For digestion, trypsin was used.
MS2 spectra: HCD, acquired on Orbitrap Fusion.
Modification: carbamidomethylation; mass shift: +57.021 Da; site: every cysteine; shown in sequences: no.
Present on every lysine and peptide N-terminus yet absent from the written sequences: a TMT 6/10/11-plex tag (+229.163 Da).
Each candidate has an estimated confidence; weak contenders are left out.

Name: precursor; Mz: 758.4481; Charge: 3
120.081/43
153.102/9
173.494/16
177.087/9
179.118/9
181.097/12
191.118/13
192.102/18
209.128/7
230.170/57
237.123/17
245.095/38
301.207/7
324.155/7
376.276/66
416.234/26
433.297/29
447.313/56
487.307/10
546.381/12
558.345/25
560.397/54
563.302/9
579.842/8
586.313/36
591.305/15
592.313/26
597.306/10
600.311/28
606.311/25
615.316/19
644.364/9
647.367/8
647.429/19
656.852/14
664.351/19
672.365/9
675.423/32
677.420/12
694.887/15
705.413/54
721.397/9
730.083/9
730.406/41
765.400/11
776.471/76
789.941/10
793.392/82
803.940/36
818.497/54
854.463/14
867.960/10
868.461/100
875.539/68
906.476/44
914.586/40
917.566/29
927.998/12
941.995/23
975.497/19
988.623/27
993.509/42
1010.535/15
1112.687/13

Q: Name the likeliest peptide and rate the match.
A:
  GISAFLVPM[Oxidation]PTPGLTLGK - 0.99

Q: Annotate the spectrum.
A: 120.081 (imm. F); 230.170 (intact tag); 376.276 (y1); 433.297 (y2); 487.307 (b3); 546.381 (y3); 558.345 (b4); 647.429 (y4); 677.420 (a5); 705.413 (b5); 818.497 (b6); 914.586 (y7); 917.566 (b7); 1112.687 (y9)

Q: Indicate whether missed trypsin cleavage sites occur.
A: Zero.

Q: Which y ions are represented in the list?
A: y1, y2, y3, y4, y7 and y9.

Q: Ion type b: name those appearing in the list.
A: b3, b4, b5, b6 and b7.

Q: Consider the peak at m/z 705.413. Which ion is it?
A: The peak at m/z 705.413 is b5: the first 5 residues (GISAF), charge 1+.